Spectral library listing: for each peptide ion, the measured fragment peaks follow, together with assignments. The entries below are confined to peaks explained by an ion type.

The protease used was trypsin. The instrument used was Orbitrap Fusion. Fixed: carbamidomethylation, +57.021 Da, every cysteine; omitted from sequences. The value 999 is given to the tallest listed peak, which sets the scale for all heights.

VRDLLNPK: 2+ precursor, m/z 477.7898
129.102 160 (y1-H2O)
130.086 31 (y1-NH3)
147.113 122 (y1)
226.155 218 (y2-H2O)
227.139 19 (y2-NH3)
239.150 59 (b2-NH3)
244.165 603 (y2)
256.177 42 (b2)
341.182 63 (y3-NH3)
354.177 35 (b3-NH3)
358.208 40 (y3)
371.203 94 (b3)
456.293 29 (a4)
467.262 28 (b4-NH3)
469.277 100 (precursor-NH3++)
484.288 148 (b4)
569.377 124 (a5)
584.379 18 (y5)
597.372 345 (b5)
683.420 158 (a6)
694.388 71 (b6-NH3)
699.403 46 (y6)
711.415 999 (b6)
838.477 19 (y7-NH3)
Confidence: 0.99

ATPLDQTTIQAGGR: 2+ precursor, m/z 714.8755
145.097 72 (a2)
155.081 18 (b2-H2O)
173.092 44 (b2)
175.119 70 (y1)
183.149 578 (int. PL-CO)
211.144 196 (int. PL)
232.141 20 (y2)
244.093 21 (int. DQ)
252.134 48 (b3-H2O)
289.162 92 (y3)
326.171 368 (int. PLD)
343.197 73 (int. TIQ)
360.198 156 (y4)
454.229 108 (int. PLDQ)
471.229 83 (y5-NH3)
488.257 230 (y5)
555.276 23 (int. PLDQT)
601.341 199 (y6)
619.827 58 (y12-H2O++)
628.834 136 (y12++)
702.388 375 (y7)
803.436 538 (y8)
913.485 53 (y9-H2O)
914.468 188 (y9-NH3)
931.494 566 (y9)
1028.505 86 (y10-H2O)
1029.496 104 (y10-NH3)
1046.521 999 (y10)
1159.605 377 (y11)
1256.654 187 (y12)
Confidence: 0.99

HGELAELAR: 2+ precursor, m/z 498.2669
158.092 32 (y1-NH3)
167.093 75 (a2)
175.119 162 (y1)
195.088 311 (b2)
229.129 33 (y2-NH3)
246.155 15 (y2)
306.119 121 (b3-H2O)
314.172 27 (int. ELA)
324.130 107 (b3)
342.212 17 (y3-NH3)
359.240 68 (y3)
437.214 49 (b4)
480.255 20 (a5)
488.283 38 (y4)
489.261 98 (precursor-H2O++)
508.251 37 (b5)
559.320 146 (y5)
637.295 65 (b6)
672.404 224 (y6)
750.380 31 (b7)
783.437 24 (y7-H2O)
801.446 302 (y7)
841.449 18 (y8-NH3)
858.468 999 (y8)
Confidence: 0.99